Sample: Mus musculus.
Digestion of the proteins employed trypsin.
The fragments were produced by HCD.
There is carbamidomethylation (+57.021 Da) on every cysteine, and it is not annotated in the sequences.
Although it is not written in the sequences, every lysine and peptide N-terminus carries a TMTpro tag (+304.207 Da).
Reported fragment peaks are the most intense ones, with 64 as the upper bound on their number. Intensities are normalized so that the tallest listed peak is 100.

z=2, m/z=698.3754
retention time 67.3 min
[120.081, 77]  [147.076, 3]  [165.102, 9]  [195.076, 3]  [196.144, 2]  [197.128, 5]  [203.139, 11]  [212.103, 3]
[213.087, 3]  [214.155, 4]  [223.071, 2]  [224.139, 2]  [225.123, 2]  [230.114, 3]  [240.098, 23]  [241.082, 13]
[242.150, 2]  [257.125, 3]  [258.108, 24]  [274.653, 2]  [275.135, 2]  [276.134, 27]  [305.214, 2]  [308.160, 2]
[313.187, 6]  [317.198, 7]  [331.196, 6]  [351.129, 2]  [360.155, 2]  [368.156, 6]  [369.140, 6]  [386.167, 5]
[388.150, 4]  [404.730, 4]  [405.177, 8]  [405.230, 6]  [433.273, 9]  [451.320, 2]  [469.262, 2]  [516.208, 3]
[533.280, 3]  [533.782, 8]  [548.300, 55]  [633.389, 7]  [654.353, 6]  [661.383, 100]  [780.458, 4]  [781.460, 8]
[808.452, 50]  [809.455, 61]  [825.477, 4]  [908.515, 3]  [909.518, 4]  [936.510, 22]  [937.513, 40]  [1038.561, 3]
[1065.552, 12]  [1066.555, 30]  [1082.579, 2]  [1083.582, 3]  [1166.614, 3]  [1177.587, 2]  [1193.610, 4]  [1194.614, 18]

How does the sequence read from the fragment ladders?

Taking the precursor at m/z 698.3754 with its charge of 2+, we get a neutral mass of 1394.736 Da.

The b series is read from the N-terminus and starts from a proton (1.007):
b1 433.273: +432.266 = Q with the terminal +304.21
b2 548.300: +115.027 = D
b3 661.383: +113.083 = L/I
b4 808.452: +147.069 = F
b5 936.510: +128.058 = Q
b6 1065.552: +129.042 = E
b7 1193.610: +128.058 = Q
Last b ion to whole peptide (MH+, less water): 184.12 = tentatively A + L/I, order unknown

That gives QDLFQEQ<gap 184.12>; these steps do not settle the rest. Read L as L or I.

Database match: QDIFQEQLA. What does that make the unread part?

184.12 = LA (calculated 184.121)
Its calculated mass is 1394.737 Da, and the precursor gives 1394.736.

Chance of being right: 99%
Fragment ions:
| m/z | ion |
|---|---|
| 661.383 | b3 |
| 120.081 | imm(F) |
| 548.300 | b2 |
| 808.452 | b4 |
| 276.134 | int. FQ |
| 258.108 | int. QE |
| 240.098 | int. QE-H2O |
| 936.510 | b5 |
| 1065.552 | b6 |
| 203.139 | y2 |
| 433.273 | b1 |
| 405.177 | int. FQE |
| 633.389 | a3 |
| 313.187 | y3-H2O |
| 368.156 | int. QEQ-H2O |
| 331.196 | y3 |
| 386.167 | int. QEQ |
| 780.458 | a4 |
| 214.155 | int. QL-CO |
| 1193.610 | b7 |
| 909.518 | a5 iso1 |
| 908.515 | a5 |
| 230.114 | int. QE-CO |
| 242.150 | int. QL |
| 305.214 | intact tag |